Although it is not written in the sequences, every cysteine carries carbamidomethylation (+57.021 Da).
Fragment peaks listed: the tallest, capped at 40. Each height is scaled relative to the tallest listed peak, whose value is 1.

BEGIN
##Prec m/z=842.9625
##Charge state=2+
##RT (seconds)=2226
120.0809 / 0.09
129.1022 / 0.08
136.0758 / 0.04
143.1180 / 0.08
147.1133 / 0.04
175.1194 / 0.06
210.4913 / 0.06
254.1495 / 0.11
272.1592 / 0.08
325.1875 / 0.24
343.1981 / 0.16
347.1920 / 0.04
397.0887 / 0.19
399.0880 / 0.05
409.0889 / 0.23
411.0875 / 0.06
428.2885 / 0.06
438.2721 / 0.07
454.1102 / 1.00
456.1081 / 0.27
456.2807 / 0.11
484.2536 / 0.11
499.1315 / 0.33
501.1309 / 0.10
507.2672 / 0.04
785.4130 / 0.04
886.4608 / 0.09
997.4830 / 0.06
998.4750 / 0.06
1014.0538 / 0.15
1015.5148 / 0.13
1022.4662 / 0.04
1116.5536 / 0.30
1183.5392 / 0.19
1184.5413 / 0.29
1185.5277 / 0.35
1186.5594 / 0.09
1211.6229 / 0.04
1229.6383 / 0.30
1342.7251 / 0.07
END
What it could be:
- GLTAILTETSTLHAEK | 99%
Mods: none
Elemental formula: C73H125N19O26
Theoretical neutral mass: 1683.9043 Da
Precursor mass error: +3.6 ppm
Bonds covered: 10 of 15
From protein: Citrate synthase (TGGT1_268890, S7V4M3)
Protein positions: 155-170
Taxon: Toxoplasma gondii
Order not shown by the fragments: G1-T3, S10-L12, A14-E15
Interpreted peaks:
y1 147.11
y3 347.19
y4 484.25
y7 785.41
y8 886.46
y9 1015.51
y10 1116.55
y11 1229.64
y12 1342.73
b3 272.16
b4 343.20
b5 456.28
y1-H2O 129.10
y9-H2O 997.48
y9-NH3 998.48
y11-H2O 1211.62
b3-H2O 254.15
b4-H2O 325.19
b5-H2O 438.27
a2 143.12
a5 428.29

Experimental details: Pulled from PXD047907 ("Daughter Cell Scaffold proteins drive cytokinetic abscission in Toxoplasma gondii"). Organism(s): Toxoplasma gondii GT1. Experimental condition: material: tachyzoites. Digestion: trypsin. The instrument was Q Exactive.